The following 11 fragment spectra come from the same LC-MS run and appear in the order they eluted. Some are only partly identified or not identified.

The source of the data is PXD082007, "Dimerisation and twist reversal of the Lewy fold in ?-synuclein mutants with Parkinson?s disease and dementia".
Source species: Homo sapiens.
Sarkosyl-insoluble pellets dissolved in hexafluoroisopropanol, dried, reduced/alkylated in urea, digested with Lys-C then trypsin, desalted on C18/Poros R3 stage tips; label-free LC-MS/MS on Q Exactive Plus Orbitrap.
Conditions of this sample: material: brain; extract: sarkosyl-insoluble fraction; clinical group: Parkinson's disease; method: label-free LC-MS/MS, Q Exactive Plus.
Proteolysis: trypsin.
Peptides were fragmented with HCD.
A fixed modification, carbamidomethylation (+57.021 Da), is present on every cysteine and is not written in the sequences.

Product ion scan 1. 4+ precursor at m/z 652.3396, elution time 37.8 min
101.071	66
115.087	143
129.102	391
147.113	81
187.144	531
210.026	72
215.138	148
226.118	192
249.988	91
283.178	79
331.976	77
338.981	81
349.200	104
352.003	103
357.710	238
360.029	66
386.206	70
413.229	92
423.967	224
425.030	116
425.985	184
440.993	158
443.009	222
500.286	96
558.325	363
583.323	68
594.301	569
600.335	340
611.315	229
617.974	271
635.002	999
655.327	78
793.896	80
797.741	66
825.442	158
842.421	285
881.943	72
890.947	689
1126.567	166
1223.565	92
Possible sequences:
1. TIKEQPQPPCTAKPDQVEPGKEK with an M+1 precursor (prob. 0.90)
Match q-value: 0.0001; Protein match: Protein piccolo (PCLO, Q9Y6V0)
Peaks accounted for:
101.071	66	Imm-Q
115.087	143	unknown
129.102	391	y1-H2O
147.113	81	y1
187.144	531	a2
210.026	72	unknown
215.138	148	b2
226.118	192	internal-QP
249.988	91	unknown
283.178	79	internal-PGK
331.976	77	unknown
338.981	81	unknown
349.200	104	b6^2+
352.003	103	unknown
357.710	238	unknown
360.029	66	unknown
386.206	70	internal-KEQ
413.229	92	b7^2+
423.967	224	unknown
425.030	116	unknown
425.985	184	unknown
440.993	158	unknown
443.009	222	unknown
500.286	96	unknown
558.325	363	y5
583.323	68	unknown
594.301	569	y16^3+
600.335	340	b5
611.315	229	unknown
617.974	271	unknown
635.002	999	unknown
655.327	78	internal-PPCTAK
793.896	80	y14^2+
797.741	66	y21^3+
825.442	158	b7
842.421	285	y15^2+
881.943	72	y16-H2O^2+
890.947	689	y16^2+
1126.567	166	y10
1223.565	92	unknown

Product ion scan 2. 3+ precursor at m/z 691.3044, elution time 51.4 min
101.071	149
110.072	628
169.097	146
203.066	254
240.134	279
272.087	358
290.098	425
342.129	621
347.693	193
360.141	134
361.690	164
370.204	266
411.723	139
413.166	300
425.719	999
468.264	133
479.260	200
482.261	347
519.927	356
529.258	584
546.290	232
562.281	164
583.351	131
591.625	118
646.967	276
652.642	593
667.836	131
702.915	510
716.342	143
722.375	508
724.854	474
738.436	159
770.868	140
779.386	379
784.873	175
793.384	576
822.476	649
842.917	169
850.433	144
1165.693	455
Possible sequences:
1. IERWHQLQNENHVSS[+79.9663]D (prob. 0.70)
2. IERWHQLQNENHVS[+79.9663]SD (prob. 0.25)
Protein match: Rabphilin-3A (RPH3A, Q9Y2J0)
Peaks accounted for under the best match:
101.071	149	Imm-Q
110.072	628	Imm-H
169.097	146	unknown
203.066	254	y2-H3PO4
240.134	279	unknown
272.087	358	unknown
290.098	425	y3-H3PO4
342.129	621	unknown
347.693	193	unknown
360.141	134	unknown
361.690	164	b5^2+
370.204	266	unknown
411.723	139	unknown
413.166	300	unknown
425.719	999	b6^2+
468.264	133	unknown
479.260	200	unknown
482.261	347	b7^2+
519.927	356	unknown
529.258	584	unknown
546.290	232	b8^2+
562.281	164	unknown
583.351	131	unknown
591.625	118	unknown
646.967	276	unknown
652.642	593	unknown
667.836	131	b10^2+
702.915	510	unknown
716.342	143	b11-NH3^2+
722.375	508	b5
724.854	474	b11^2+
738.436	159	unknown
770.868	140	unknown
779.386	379	unknown
784.873	175	b12-NH3^2+
793.384	576	b12^2+
822.476	649	unknown
842.917	169	b13^2+
850.433	144	b6
1165.693	455	unknown

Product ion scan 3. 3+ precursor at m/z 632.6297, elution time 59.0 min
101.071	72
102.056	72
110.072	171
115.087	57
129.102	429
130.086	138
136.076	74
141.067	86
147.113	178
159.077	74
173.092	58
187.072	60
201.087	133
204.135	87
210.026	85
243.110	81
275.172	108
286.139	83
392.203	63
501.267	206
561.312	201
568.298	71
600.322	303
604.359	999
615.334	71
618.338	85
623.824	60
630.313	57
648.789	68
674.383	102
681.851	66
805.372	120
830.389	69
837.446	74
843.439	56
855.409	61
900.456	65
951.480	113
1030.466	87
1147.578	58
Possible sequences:
1. ADVLEAHEAEAEEPEAGK with an M+1 precursor (prob. 0.99)
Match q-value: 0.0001; Protein match: Kinase suppressor of Ras 1 (KSR1, Q8IVT5)
Peaks accounted for:
101.071	72	unknown
102.056	72	Imm-E
110.072	171	Imm-H
115.087	57	unknown
129.102	429	y1-H2O
130.086	138	y1-NH3
136.076	74	unknown
141.067	86	unknown
147.113	178	y1
159.077	74	a2
173.092	58	unknown
187.072	60	b2
201.087	133	unknown
204.135	87	y2
210.026	85	unknown
243.110	81	unknown
275.172	108	y3
286.139	83	b3
392.203	63	unknown
501.267	206	y5
561.312	201	unknown
568.298	71	unknown
600.322	303	unknown
604.359	999	unknown
615.334	71	unknown
618.338	85	unknown
623.824	60	unknown
630.313	57	y6
648.789	68	y12^2+
674.383	102	unknown
681.851	66	unknown
805.372	120	y15^2+
830.389	69	y8
837.446	74	unknown
843.439	56	unknown
855.409	61	unknown
900.456	65	unknown
951.480	113	unknown
1030.466	87	y10
1147.578	58	unknown

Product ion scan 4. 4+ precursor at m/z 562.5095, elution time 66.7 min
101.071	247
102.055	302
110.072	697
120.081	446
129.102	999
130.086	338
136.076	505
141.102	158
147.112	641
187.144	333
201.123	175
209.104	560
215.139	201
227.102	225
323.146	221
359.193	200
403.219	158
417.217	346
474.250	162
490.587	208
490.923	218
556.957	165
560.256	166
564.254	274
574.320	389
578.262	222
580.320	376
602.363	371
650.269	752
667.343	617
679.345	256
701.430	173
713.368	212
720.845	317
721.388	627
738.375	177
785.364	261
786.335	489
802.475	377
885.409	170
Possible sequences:
1. AHNIEDDSRM[+15.9949]NPEFADQIK with an M+1 precursor (prob. 0.90)
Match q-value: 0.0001; Protein match: ERC protein 2 (ERC2, O15083)
Peaks accounted for:
101.071	247	Imm-Q
102.055	302	Imm-E
110.072	697	Imm-H
120.081	446	Imm-F
129.102	999	y1-H2O
130.086	338	y1-NH3
136.076	505	unknown
141.102	158	unknown
147.112	641	y1
187.144	333	unknown
201.123	175	unknown
209.104	560	b2
215.139	201	unknown
227.102	225	unknown
323.146	221	b3
359.193	200	unknown
403.219	158	unknown
417.217	346	unknown
474.250	162	y8^2+
490.587	208	unknown
490.923	218	unknown
556.957	165	unknown
560.256	166	unknown
564.254	274	unknown
574.320	389	y5
578.262	222	unknown
580.320	376	unknown
602.363	371	unknown
650.269	752	b11^2+
667.343	617	unknown
679.345	256	unknown
701.430	173	unknown
713.368	212	unknown
720.845	317	unknown
721.388	627	y6
738.375	177	unknown
785.364	261	unknown
786.335	489	unknown
802.475	377	unknown
885.409	170	unknown

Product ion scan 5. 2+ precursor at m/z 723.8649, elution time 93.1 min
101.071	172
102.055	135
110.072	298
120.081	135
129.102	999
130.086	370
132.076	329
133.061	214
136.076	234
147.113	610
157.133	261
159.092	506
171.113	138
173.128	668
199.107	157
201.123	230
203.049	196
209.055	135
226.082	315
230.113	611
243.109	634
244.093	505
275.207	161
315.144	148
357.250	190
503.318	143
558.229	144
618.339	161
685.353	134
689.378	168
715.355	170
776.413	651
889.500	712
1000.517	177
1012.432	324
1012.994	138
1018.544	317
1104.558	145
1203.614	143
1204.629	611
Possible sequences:
1. NQWQ[+0.9840]LSADDLKK (prob. 0.99)
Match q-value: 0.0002; Protein match: 2',3'-cyclic-nucleotide 3'-phosphodiesterase (CNP, P09543)
Peaks accounted for:
101.071	172	Imm-Q
102.055	135	unknown
110.072	298	unknown
120.081	135	unknown
129.102	999	y1-H2O
130.086	370	y1-NH3
132.076	329	unknown
133.061	214	unknown
136.076	234	unknown
147.113	610	y1
157.133	261	unknown
159.092	506	Imm-W
171.113	138	unknown
173.128	668	internal-LS-CO
199.107	157	unknown
201.123	230	internal-LS
203.049	196	unknown
209.055	135	unknown
226.082	315	b2-NH3
230.113	611	unknown
243.109	634	b2
244.093	505	unknown
275.207	161	y2
315.144	148	internal-QW
357.250	190	unknown
503.318	143	y4
558.229	144	b4
618.339	161	y5
685.353	134	unknown
689.378	168	y6
715.355	170	parent-NH3^2+
776.413	651	y7
889.500	712	y8
1000.517	177	y9-H2O
1012.432	324	unknown
1012.994	138	unknown
1018.544	317	y9
1104.558	145	unknown
1203.614	143	unknown
1204.629	611	y10

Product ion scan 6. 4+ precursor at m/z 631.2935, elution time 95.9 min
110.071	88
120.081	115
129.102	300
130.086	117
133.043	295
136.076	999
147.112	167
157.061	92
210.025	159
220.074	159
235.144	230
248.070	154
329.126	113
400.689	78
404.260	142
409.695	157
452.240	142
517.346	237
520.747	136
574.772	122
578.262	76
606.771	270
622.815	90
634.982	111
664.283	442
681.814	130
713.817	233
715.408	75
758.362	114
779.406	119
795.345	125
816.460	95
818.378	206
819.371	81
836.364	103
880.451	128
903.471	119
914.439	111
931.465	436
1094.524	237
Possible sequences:
1. CSVIRDSLYVDGDCTM[+15.9949]DIRTK with an M+2 precursor (prob. 0.99)
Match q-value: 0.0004; Protein match: Profilin-2 (PFN2, P35080)
Peaks accounted for:
110.071	88	unknown
120.081	115	unknown
129.102	300	y1-H2O
130.086	117	y1-NH3
133.043	295	a1
136.076	999	Imm-Y
147.112	167	y1
157.061	92	unknown
210.025	159	unknown
220.074	159	a2
235.144	230	unknown
248.070	154	b2
329.126	113	b3-H2O
400.689	78	b7-H2O^2+
404.260	142	y3
409.695	157	b7^2+
452.240	142	unknown
517.346	237	y4
520.747	136	y8^2+
574.772	122	y10-CH4SO^2+
578.262	76	y9^2+
606.771	270	y10^2+
622.815	90	unknown
634.982	111	unknown
664.283	442	y11^2+
681.814	130	y12-CH4SO^2+
713.817	233	y12^2+
715.408	75	y6-CH4SO
758.362	114	y19^3+
779.406	119	y6
795.345	125	y13^2+
816.460	95	y7-CH4SO
818.378	206	b7
819.371	81	unknown
836.364	103	unknown
880.451	128	y7
903.471	119	a8
914.439	111	b8-NH3
931.465	436	b8
1094.524	237	b9

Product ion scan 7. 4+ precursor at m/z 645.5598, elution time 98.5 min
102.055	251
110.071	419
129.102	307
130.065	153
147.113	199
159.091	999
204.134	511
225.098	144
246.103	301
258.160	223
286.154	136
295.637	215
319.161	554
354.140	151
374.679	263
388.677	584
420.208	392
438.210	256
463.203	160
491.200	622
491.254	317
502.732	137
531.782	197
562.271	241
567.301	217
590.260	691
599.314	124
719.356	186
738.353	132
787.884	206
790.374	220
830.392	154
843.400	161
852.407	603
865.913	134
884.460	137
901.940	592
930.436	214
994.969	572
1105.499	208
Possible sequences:
1. HSEHVWVEVVRDGEAEEVATN[+0.9840]GK with an M+1 precursor (prob. 0.90)
Protein match: Protein-arginine deiminase type-2 (PADI2, Q9Y2J8)
Peaks accounted for:
102.055	251	Imm-E
110.071	419	Imm-H
129.102	307	y1-H2O
130.065	153	unknown
147.113	199	y1
159.091	999	Imm-W
204.134	511	y2
225.098	144	b2
246.103	301	b4^2+
258.160	223	internal-VW-CO
286.154	136	internal-VW
295.637	215	b5^2+
319.161	554	y3
354.140	151	b3
374.679	263	unknown
388.677	584	b6^2+
420.208	392	y4
438.210	256	b7^2+
463.203	160	a4
491.200	622	b4
491.254	317	unknown
502.732	137	b8^2+
531.782	197	unknown
562.271	241	unknown
567.301	217	unknown
590.260	691	unknown
599.314	124	unknown
719.356	186	y7
738.353	132	y14^2+
787.884	206	y15^2+
790.374	220	unknown
830.392	154	b14^2+
843.400	161	y16-H2O^2+
852.407	603	y16^2+
865.913	134	b15^2+
884.460	137	unknown
901.940	592	y17^2+
930.436	214	b16^2+
994.969	572	unknown
1105.499	208	y11

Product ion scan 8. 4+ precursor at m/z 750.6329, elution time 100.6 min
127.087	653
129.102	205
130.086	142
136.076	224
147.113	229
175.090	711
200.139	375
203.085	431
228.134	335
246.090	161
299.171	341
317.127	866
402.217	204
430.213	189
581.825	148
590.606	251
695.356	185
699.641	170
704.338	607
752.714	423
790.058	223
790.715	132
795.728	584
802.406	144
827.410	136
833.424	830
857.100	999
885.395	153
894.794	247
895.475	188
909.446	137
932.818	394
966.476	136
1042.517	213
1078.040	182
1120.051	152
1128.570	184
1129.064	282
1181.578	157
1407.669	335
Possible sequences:
1. AMNLALETAAAQRHLPESQSSSVRTSDK with an M+1 precursor (prob. 0.90)
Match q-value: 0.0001; Protein match: Disks large-associated protein 2 (DLGAP2, Q9P1A6)
Peaks accounted for:
127.087	653	unknown
129.102	205	y1-H2O
130.086	142	y1-NH3
136.076	224	unknown
147.113	229	y1
175.090	711	y3^2+
200.139	375	internal-NL-CO
203.085	431	b2
228.134	335	internal-NL
246.090	161	internal-MN
299.171	341	internal-NLA
317.127	866	b3
402.217	204	a4
430.213	189	b4
581.825	148	unknown
590.606	251	unknown
695.356	185	y19^3+
699.641	170	unknown
704.338	607	y13^2+
752.714	423	y21^3+
790.058	223	unknown
790.715	132	unknown
795.728	584	y22^3+
802.406	144	unknown
827.410	136	b8-NH3
833.424	830	y23^3+
857.100	999	y24^3+
885.395	153	unknown
894.794	247	y25^3+
895.475	188	unknown
909.446	137	unknown
932.818	394	y26^3+
966.476	136	y9
1042.517	213	y19^2+
1078.040	182	y20^2+
1120.051	152	y21-NH3^2+
1128.570	184	y21^2+
1129.064	282	y21^2+ M+1
1181.578	157	y11
1407.669	335	y13

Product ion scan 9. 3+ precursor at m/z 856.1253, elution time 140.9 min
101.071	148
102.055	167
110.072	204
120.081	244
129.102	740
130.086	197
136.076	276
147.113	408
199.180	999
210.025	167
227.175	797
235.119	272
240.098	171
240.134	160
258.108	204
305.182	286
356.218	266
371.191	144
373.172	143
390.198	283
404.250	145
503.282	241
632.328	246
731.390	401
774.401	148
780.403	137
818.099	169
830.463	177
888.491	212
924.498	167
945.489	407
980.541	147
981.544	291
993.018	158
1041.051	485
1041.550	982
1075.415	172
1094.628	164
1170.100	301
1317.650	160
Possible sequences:
1. ILEQPHAVLFVDEKDVVEINEK with an M+2 precursor (prob. 0.99)
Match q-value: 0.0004; Protein match: Ubiquitin carboxyl-terminal hydrolase CYLD (CYLD, Q9NQC7)
Peaks accounted for:
101.071	148	Imm-Q
102.055	167	Imm-E
110.072	204	Imm-H
120.081	244	Imm-F
129.102	740	y1-H2O
130.086	197	y1-NH3
136.076	276	unknown
147.113	408	y1
199.180	999	a2
210.025	167	unknown
227.175	797	b2
235.119	272	internal-PH
240.098	171	internal-EQ-H2O
240.134	160	unknown
258.108	204	internal-EQ
305.182	286	unknown
356.218	266	b3
371.191	144	internal-LEQ
373.172	143	y3-NH3
390.198	283	y3
404.250	145	unknown
503.282	241	y4
632.328	246	y5
731.390	401	y6
774.401	148	unknown
780.403	137	unknown
818.099	169	unknown
830.463	177	y7
888.491	212	b8
924.498	167	unknown
945.489	407	y8
980.541	147	unknown
981.544	291	unknown
993.018	158	unknown
1041.051	485	y18^2+
1041.550	982	y18^2+ M+1
1075.415	172	unknown
1094.628	164	unknown
1170.100	301	unknown
1317.650	160	y11

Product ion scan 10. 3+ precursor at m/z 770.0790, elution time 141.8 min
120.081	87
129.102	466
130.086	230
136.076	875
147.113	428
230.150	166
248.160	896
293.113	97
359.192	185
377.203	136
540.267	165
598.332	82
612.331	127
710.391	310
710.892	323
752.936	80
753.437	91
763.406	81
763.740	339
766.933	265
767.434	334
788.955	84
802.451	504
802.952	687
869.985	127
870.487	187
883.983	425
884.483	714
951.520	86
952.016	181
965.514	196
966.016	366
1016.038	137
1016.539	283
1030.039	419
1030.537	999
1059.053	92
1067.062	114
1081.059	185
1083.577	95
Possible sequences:
1. RLEAYYRASIPVIAYYETK with an M+2 precursor (prob. 0.90)
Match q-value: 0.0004; Protein match: Adenylate kinase isoenzyme 5 (AK5, Q9Y6K8)
Peaks accounted for:
120.081	87	unknown
129.102	466	y1-H2O
130.086	230	y1-NH3
136.076	875	Imm-Y
147.113	428	y1
230.150	166	y2-H2O
248.160	896	y2
293.113	97	internal-YE
359.192	185	y3-H2O
377.203	136	y3
540.267	165	y4
598.332	82	unknown
612.331	127	b10^2+
710.391	310	b12^2+
710.892	323	b12^2+ M+1
752.936	80	unknown
753.437	91	unknown
763.406	81	parent-H2O^3+
763.740	339	parent-NH3^3+
766.933	265	b13^2+
767.434	334	b13^2+ M+1
788.955	84	unknown
802.451	504	b14^2+
802.952	687	b14^2+ M+1
869.985	127	unknown
870.487	187	unknown
883.983	425	b15^2+
884.483	714	b15^2+ M+1
951.520	86	unknown
952.016	181	unknown
965.514	196	b16^2+
966.016	366	b16^2+ M+1
1016.038	137	unknown
1016.539	283	unknown
1030.039	419	b17^2+
1030.537	999	b17^2+ M+1
1059.053	92	unknown
1067.062	114	unknown
1081.059	185	unknown
1083.577	95	y9

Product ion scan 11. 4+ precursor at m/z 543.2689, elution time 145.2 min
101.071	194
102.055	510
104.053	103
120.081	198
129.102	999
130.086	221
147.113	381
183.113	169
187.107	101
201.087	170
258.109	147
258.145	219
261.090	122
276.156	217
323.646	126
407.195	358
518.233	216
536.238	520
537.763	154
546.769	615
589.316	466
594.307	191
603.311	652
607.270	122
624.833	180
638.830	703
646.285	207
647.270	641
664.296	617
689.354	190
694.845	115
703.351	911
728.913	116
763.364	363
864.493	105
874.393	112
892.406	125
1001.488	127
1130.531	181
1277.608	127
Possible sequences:
1. KFTDDLRESIAEVQEMEK with an M+2 precursor (prob. 0.99)
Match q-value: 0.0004; Protein match: IQ motif and SEC7 domain-containing protein 1 (IQSEC1, Q6DN90)
Peaks accounted for:
101.071	194	Imm-Q
102.055	510	Imm-E
104.053	103	Imm-M
120.081	198	Imm-F
129.102	999	y1-H2O
130.086	221	y1-NH3
147.113	381	y1
183.113	169	unknown
187.107	101	unknown
201.087	170	internal-AE
258.109	147	internal-QE
258.145	219	y2-H2O
261.090	122	internal-EM
276.156	217	y2
323.646	126	y5-H2O^2+
407.195	358	y3
518.233	216	unknown
536.238	520	y4
537.763	154	b9-H2O^2+
546.769	615	b9^2+
589.316	466	unknown
594.307	191	b10-H2O^2+
603.311	652	b10^2+
607.270	122	b5
624.833	180	unknown
638.830	703	b11^2+
646.285	207	y5-H2O
647.270	641	y5-NH3
664.296	617	y5
689.354	190	unknown
694.845	115	unknown
703.351	911	b12^2+
728.913	116	unknown
763.364	363	y6
864.493	105	unknown
874.393	112	y7-H2O
892.406	125	y7
1001.488	127	unknown
1130.531	181	unknown
1277.608	127	unknown